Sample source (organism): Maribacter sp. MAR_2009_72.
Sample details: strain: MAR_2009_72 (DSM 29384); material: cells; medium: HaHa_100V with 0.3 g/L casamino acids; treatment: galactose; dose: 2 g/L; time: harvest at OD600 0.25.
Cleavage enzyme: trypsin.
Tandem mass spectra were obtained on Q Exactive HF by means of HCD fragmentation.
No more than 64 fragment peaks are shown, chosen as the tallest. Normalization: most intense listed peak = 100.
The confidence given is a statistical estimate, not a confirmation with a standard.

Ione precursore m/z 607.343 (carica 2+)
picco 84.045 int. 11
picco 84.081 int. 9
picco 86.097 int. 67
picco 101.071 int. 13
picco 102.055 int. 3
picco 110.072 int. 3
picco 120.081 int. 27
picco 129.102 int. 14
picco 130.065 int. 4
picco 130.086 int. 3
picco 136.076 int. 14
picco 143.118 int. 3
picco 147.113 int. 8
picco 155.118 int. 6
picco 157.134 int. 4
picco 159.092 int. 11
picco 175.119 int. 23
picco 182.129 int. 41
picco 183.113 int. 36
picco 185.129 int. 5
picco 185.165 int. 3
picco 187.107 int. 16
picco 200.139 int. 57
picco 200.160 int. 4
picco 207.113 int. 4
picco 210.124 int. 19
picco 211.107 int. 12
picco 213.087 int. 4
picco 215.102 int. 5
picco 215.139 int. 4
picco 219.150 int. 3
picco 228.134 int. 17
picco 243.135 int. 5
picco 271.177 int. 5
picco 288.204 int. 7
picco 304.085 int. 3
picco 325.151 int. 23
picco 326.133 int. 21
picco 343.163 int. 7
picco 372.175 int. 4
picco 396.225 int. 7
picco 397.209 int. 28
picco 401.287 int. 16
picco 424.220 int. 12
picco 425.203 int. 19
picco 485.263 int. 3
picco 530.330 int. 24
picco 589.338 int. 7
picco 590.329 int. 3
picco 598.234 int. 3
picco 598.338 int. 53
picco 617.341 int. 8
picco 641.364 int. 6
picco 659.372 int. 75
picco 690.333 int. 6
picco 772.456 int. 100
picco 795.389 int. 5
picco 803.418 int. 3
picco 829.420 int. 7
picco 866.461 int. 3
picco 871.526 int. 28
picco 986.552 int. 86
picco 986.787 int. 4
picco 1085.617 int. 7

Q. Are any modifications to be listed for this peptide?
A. No reportable modification.

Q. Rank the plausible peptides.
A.
1. QVDVIEEILR	near certain, 99%

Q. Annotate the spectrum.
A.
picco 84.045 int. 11 imm E-H2O
picco 84.081 int. 9 unknown
picco 86.097 int. 67 imm L/I
picco 101.071 int. 13 a1+
picco 102.055 int. 3 imm E
picco 110.072 int. 3 unknown
picco 120.081 int. 27 unknown
picco 129.102 int. 14 unknown
picco 130.065 int. 4 unknown
picco 130.086 int. 3 unknown
picco 136.076 int. 14 unknown
picco 143.118 int. 3 unknown
picco 147.113 int. 8 unknown
picco 155.118 int. 6 unknown
picco 157.134 int. 4 unknown
picco 159.092 int. 11 unknown
picco 175.119 int. 23 y1+
picco 182.129 int. 41 unknown
picco 183.113 int. 36 unknown
picco 185.129 int. 5 unknown
picco 185.165 int. 3 unknown
picco 187.107 int. 16 internal VD-CO
picco 200.139 int. 57 a2+
picco 200.160 int. 4 unknown
picco 207.113 int. 4 unknown
picco 210.124 int. 19 b2-H2O+
picco 211.107 int. 12 b2-NH3+
picco 213.087 int. 4 unknown
picco 215.102 int. 5 internal VD
picco 215.139 int. 4 internal IE-CO
picco 219.150 int. 3 unknown
picco 228.134 int. 17 b2+
picco 243.135 int. 5 internal IE
picco 271.177 int. 5 y2-NH3+
picco 288.204 int. 7 y2+
picco 304.085 int. 3 unknown
picco 325.151 int. 23 b3-H2O+
picco 326.133 int. 21 b3-NH3+
picco 343.163 int. 7 b3+
picco 372.175 int. 4 internal IEE
picco 396.225 int. 7 unknown
picco 397.209 int. 28 unknown
picco 401.287 int. 16 y3+
picco 424.220 int. 12 b4-H2O+
picco 425.203 int. 19 b4-NH3+
picco 485.263 int. 3 y8-NH3++
picco 530.330 int. 24 y4+
picco 589.338 int. 7 unknown
picco 590.329 int. 3 unknown
picco 598.234 int. 3 unknown
picco 598.338 int. 53 precursor-H2O++
picco 617.341 int. 8 unknown
picco 641.364 int. 6 y5-H2O+
picco 659.372 int. 75 y5+
picco 690.333 int. 6 unknown
picco 772.456 int. 100 y6+
picco 795.389 int. 5 b7-H2O+
picco 803.418 int. 3 unknown
picco 829.420 int. 7 unknown
picco 866.461 int. 3 unknown
picco 871.526 int. 28 y7+
picco 986.552 int. 86 y8+
picco 986.787 int. 4 unknown
picco 1085.617 int. 7 y9+

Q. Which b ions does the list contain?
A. b2 and b3.

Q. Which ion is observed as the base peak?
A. m/z 772.456 is identified as y6+, representing the last 6 residues (IEEILR), charge 1+.